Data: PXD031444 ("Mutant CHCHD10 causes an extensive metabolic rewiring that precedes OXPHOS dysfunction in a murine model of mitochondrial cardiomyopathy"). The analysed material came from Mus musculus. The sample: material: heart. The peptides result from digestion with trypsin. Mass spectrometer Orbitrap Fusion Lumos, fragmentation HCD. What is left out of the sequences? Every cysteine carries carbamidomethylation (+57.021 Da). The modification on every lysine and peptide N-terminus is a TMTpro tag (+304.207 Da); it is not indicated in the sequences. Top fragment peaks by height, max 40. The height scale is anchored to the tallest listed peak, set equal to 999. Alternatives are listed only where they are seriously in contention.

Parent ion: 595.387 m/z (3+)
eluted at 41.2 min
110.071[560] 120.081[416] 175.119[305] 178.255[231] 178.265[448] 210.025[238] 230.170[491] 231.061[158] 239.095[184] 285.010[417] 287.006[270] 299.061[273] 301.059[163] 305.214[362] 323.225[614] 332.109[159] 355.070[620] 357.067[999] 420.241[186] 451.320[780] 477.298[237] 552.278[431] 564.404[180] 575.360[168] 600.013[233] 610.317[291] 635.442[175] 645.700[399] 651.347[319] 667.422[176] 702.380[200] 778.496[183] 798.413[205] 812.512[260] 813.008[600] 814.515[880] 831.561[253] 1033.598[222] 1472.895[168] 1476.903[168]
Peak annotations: {"451.320": "y1+", "305.214": "whole tag", "831.561": "y5+", "477.298": "b3++", "420.241": "b1+", "564.404": "y2+", "667.422": "b7++", "635.442": "y3+", "575.360": "b5++"}
Top candidate: DKTPVAIK (confident, 99%)
Modified residues: only the fixed ones
Elemental formula: C63[13C]21H145N13[15N]6O21
Bonds covered: 5 of 7
Protein: Tyrosine-protein kinase Fer (Fer, P70451)
Taxon: Mus musculus
Residues whose order the peaks leave open: K2-T3, P4-V5